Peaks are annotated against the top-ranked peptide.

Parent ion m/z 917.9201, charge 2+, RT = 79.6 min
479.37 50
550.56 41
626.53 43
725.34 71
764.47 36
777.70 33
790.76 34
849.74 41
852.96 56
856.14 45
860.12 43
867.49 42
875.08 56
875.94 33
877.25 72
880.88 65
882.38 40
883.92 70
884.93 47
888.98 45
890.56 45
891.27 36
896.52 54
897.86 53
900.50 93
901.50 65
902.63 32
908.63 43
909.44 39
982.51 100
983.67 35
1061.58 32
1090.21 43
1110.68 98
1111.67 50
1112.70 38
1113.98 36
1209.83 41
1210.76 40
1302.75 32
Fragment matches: [(479.37, "y4"), (550.56, "y5"), (764.47, "y7"), (982.51, "y9"), (1110.68, "y10"), (1209.83, "y11"), (626.53, "b5"), (725.34, "b6"), (983.67, "y9 13C"), (1111.67, "y10 13C")]
Likeliest peptide: AFEDYVQSMDVAAFNK
Reliability: highly likely
PTMs: none
Molecular formula: C82H119N19O27S
Calculated mass: 1833.8244 Da
Mass error: +0.7 ppm
Bonds covered: 6 of 15
Taxon: Homo sapiens
Neutral mass: 1833.826 Da
Cleavage: one end was not made by the enzyme
Residues whose order the peaks leave open: A1-Y5, S8-M9, D10-V11, A13-K16

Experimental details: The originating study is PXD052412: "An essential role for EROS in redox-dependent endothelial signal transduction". Material from Homo sapiens was analysed. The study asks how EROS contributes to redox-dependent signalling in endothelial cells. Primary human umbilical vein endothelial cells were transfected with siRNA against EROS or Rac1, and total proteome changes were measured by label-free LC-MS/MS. Proteolysis: trypsin. Instrument: LTQ Orbitrap Elite; fragmentation: CID. MS2 resolution: low (0.5 m/z tolerance).